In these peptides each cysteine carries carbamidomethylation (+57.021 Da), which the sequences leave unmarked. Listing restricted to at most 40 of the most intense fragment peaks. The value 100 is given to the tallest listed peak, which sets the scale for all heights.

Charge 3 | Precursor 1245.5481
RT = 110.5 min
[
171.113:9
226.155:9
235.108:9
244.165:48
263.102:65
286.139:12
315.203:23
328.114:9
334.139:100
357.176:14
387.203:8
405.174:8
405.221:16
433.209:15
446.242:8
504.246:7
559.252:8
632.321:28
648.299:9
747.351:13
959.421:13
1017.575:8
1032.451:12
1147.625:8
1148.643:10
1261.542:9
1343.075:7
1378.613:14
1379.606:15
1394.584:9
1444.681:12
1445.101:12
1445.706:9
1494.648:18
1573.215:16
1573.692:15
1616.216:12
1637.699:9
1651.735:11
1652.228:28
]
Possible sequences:
#1 FDAVASGVTTTYACEVPRGDGSDGTFNPDDWMAPK (90%)
Mods: only the fixed ones; Chemical formula: C161H236N42O57S2; Calculated monoisotopic mass: 3733.6301 Da; Precursor error: -2.0 ppm; From protein: 3-oxoacyl-[acyl-carrier-protein] synthase 2 (fabF, Q5LR60); Position in protein: 39-73; Protein's organism: Ruegeria pomeroyi; Precursor neutral mass: 3733.622 Da
Assignments: 244.165 [y2], 315.203 [y3], 446.242 [y4], 632.321 [y5], 747.351 [y6], 959.421 [y8], 1378.613 [y12], 1637.699 [y15], 1261.542 [y23²⁺], 1343.075 [y24²⁺], 1616.216 [y30²⁺], 1651.735 [y31²⁺], 263.102 [b2], 334.139 [b3], 433.209 [b4], 504.246 [b5], 648.299 [b7], 1573.692 [b15], 1494.648 [b29²⁺], 226.155 [y2-H2O], 1379.606 [b27-H2O²⁺], 235.108 [a2], 171.113 [int. AV], 286.139 [int. DAV], 328.114 [int. PDD], 357.176 [int. DAVA], 1652.228 [y31²⁺ M+1]

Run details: Species in the dataset: Alteromonas macleodii and Ruegeria pomeroyi DSS-3. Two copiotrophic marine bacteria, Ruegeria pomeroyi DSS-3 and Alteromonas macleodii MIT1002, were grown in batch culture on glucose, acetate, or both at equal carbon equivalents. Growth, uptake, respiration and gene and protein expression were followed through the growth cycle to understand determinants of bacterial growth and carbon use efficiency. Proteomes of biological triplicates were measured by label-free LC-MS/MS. The proteins had been digested by trypsin. Instrument | Orbitrap Fusion.